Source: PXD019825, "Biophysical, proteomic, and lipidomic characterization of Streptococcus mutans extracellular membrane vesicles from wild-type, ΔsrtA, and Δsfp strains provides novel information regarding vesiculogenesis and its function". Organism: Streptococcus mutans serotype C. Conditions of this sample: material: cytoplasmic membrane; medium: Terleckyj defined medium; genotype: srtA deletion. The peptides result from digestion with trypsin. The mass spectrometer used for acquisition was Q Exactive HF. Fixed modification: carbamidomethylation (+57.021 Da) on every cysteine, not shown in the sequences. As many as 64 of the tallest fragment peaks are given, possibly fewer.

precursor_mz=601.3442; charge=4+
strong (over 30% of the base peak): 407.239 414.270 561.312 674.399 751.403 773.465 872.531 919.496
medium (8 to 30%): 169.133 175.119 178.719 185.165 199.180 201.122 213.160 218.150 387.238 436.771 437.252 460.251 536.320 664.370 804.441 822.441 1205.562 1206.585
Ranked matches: {"HGLVPGLVVILVGDNPASQVYVR": "99%"}
Share of listed intensity explained: 82% | Cleavages seen: 12 of 22 | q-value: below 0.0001 | Source protein: Bifunctional protein FolD (folD, Q8DVC1) | Protein positions: 29-51 | Species: Streptococcus mutans | Measured neutral mass: 2401.348 Da | Order not shown by the fragments: H1-V4, P5-G6, I10-N15, Y21-V22
Peak identities: 175.12 -> y1, 185.17 -> internal-LV-28, 213.16 -> internal-LV, 387.24 -> b8(2+), 407.24 -> b4, 436.77 -> b9(2+), 437.25 -> y3, 460.25 -> y8(2+), 536.32 -> y4, 561.31 -> b6, 664.37 -> y5, 674.40 -> b7, 751.40 -> y6, 773.47 -> b8, 804.44 -> y7-18, 822.44 -> y7, 872.53 -> b9, 919.50 -> y8